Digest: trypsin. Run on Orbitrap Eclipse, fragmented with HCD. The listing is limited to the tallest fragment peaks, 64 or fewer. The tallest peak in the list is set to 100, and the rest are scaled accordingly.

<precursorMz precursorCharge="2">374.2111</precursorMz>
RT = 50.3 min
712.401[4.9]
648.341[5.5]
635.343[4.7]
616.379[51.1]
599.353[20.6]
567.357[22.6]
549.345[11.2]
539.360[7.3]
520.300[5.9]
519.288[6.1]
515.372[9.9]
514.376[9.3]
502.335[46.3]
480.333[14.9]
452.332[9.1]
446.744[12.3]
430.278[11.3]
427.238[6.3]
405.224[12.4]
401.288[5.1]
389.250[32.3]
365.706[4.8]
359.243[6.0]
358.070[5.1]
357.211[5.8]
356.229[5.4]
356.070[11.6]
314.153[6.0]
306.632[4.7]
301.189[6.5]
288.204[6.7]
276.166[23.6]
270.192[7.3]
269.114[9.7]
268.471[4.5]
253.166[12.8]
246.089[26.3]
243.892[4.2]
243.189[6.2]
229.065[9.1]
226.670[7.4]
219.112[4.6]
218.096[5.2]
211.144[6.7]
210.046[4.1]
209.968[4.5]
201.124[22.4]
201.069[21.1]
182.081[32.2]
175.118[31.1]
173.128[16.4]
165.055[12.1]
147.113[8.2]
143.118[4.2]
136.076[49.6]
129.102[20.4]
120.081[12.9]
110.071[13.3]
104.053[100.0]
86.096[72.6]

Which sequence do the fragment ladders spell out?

Since the precursor at m/z 374.2111 has charge 2+, its neutral mass is 746.408 Da.

y ladder, starting at 19.018 for water plus a proton, read from the C-terminus:
y1 175.118: +156.100 = R
y2 276.166: +101.048 = T
y3 389.250: +113.084 = L/I
y4 502.335: +113.085 = L/I
y(n) 616.379: +114.044 = a mass that would fit N, or G + G
Delta mass, final y ion to intact peptide (MH+): 131.04 = M

Result: M<gap 114.044>LLTR, incomplete where a mass is shown. L stands for leucine or isoleucine, which have the same mass.

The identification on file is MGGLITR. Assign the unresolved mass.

114.044: GG, 114.043 by calculation
Whole peptide: calculated 746.411 Da, measured 746.408.

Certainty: high, 98%
Interpreted peaks: 86.10 = immonium L/I, 104.05 = immonium M, 175.12 = y1+, 218.10 = a3+, 246.09 = b3+, 276.17 = y2+, 389.25 = y3+, 502.34 = y4+, 599.35 = y6-NH3+, 616.38 = y6+